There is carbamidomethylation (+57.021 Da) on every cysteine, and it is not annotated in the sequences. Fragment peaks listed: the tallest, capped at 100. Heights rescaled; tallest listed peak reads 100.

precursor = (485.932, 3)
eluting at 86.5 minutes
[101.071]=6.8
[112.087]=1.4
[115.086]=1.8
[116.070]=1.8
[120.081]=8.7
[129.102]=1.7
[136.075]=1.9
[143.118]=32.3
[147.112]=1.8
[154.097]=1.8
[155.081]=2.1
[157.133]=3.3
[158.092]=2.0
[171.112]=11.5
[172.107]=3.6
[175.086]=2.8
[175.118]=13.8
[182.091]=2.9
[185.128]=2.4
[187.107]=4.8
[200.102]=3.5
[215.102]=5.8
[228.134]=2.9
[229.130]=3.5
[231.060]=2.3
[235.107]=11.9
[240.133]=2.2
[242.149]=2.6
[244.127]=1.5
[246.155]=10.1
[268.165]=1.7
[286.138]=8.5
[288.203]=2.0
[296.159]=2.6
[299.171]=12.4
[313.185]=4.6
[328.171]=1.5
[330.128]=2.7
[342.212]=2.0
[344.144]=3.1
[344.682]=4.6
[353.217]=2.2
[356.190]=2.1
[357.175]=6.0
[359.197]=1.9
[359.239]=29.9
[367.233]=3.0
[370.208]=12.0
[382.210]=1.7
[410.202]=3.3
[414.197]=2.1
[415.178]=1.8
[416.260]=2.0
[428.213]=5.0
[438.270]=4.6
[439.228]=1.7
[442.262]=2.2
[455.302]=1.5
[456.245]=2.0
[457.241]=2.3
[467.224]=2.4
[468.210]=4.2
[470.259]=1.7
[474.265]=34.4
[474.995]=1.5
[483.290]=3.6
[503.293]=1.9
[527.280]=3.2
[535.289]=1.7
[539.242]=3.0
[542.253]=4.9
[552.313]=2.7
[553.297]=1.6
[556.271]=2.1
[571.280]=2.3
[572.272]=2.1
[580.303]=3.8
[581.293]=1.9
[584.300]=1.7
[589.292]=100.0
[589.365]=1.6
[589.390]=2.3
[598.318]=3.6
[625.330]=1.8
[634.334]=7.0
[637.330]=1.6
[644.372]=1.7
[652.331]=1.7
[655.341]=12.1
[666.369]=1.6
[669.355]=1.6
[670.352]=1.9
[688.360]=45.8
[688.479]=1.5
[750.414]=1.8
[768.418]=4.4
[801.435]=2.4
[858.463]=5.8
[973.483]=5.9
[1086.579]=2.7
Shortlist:
1) AVQALDGLVDDLAR | 99%
PTMs: none
Calculated mass: 1454.7729 Da
Share of listed intensity explained: 77%
Bond coverage: 12 of 13
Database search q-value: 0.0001
Source protein: protein-histidine N-methyltransferase (Mp_7g19620, A0AAF6C1H8)
Protein's organism: Marchantia polymorpha
Order not shown by the fragments: A1-V2
Labelled peaks: 589.292 [y5]; 688.360 [y6]; 474.265 [y4]; 143.118 [a2]; 359.239 [y3]; 175.118 [y1]; 299.171 [b3]; 655.341 [b7]; 370.208 [b4]; 171.112 [b2]; 246.155 [y2]; 286.138 [int(LDG)]; 634.334 [y12-H2O^2]; 101.071 [imm(Q)]; 357.175 [int(ALDG)]; 973.483 [y9]; 215.102 [int(VD)]; 858.463 [y8]; 428.213 [int(QALD)]; 187.107 [int(VD-CO)]; 313.185 [int(QAL)]; 344.682 [y6^2]; 768.418 [b8]; 580.303 [b6-H2O]; 598.318 [b6]; 483.290 [b5]; 172.107 [int(QA-CO)]; 229.130 [y2-NH3]; 200.102 [int(QA)]; 157.133 [int(AL-CO)]; 344.144 [int(DDL)]; 228.134 [int(VQ)]; 1086.579 [y10]; 330.128 [int(VDD)]; 185.128 [int(AL)]; 571.280 [y5-H2O]; 231.060 [int(DD)]; 457.241 [y4-NH3]; 572.272 [y5-NH3]; 158.092 [y1-NH3]; 342.212 [y3-NH3]; 581.293 [b6-NH3]; 670.352 [y6-H2O]; 415.178 [int(DDLA)]; 750.414 [b8-H2O]; 637.330 [b7-H2O]; 112.087 [imm(R-NH3)]

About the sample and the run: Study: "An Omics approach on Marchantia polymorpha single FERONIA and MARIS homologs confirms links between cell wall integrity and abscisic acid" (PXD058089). Taxon: Marchantia polymorpha. Recorded for this sample: run type: fraction series; material: thallus with rhizoids; pooled conditions: Tak-1, Tak-2, Mpfer-1, Mpmri-1; extract: strong cation exchange fractionation; fraction: SCX fraction 6. The peptides come from proteins digested with trypsin. Tandem mass spectra were obtained on Q Exactive Plus by means of HCD fragmentation.